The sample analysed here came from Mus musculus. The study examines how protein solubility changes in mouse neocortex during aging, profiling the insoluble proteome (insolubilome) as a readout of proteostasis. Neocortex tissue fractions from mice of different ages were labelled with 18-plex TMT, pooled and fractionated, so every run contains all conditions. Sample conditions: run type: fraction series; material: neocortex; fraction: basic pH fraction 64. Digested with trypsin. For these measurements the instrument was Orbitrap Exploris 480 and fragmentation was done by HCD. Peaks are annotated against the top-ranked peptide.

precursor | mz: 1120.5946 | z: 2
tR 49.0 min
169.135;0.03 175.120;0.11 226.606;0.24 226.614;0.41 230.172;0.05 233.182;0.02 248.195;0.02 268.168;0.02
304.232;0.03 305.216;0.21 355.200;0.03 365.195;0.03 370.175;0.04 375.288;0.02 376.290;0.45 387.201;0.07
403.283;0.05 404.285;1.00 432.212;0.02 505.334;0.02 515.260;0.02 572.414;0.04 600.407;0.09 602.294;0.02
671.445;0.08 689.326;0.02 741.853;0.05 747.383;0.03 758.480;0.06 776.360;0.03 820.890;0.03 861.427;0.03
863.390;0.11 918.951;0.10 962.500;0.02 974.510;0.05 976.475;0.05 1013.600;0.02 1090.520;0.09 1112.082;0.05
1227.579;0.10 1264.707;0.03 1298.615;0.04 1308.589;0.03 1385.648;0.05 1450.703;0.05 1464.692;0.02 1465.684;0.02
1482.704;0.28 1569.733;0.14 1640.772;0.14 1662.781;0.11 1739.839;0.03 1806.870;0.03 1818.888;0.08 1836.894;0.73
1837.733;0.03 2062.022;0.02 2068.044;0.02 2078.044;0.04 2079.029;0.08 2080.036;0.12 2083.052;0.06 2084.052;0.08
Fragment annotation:
- b1, 404.29
- y19, 1836.89
- a1, 376.29
- y15, 1482.70
- whole tag, 305.22
- y17, 1640.77
- y16, 1569.73
- y9, 863.39
- y1, 175.12
- y19++, 918.95
- y12, 1227.58
- y11, 1090.52
- b3, 600.41
- y19-H2O, 1818.89
- b4, 671.45
- y3, 387.20
- b5, 758.48
- parent-NH3++, 1112.08
- y14, 1385.65
- y10, 976.48
- y15++, 741.85
- a3, 572.41
- y13, 1298.62
- y3-NH3, 370.18
- y8, 776.36
- int. PVAS, 355.20
- b10, 1264.71
- int. HNI, 365.20
- y18, 1739.84
- y17++, 820.89
- y15-NH3, 1465.68
- int. PVA, 268.17
- b8, 1013.60
- y7, 689.33
- y5, 515.26
- y6, 602.29
- y15-H2O, 1464.69
Best hit: [+304.2071]-VPVASPSAHNISSSSGAPDR, high, 99%
Formula: C88[13C]7H155N27[15N]2O33
Calculated mass: 2239.1518 Da
Error: +10.2 ppm
Protein match: Serine/threonine-protein kinase MARK2 (Mark2, Q05512)
Position in protein: 562-581
Order not fixed by the main ion series: G16-A17, P18-D19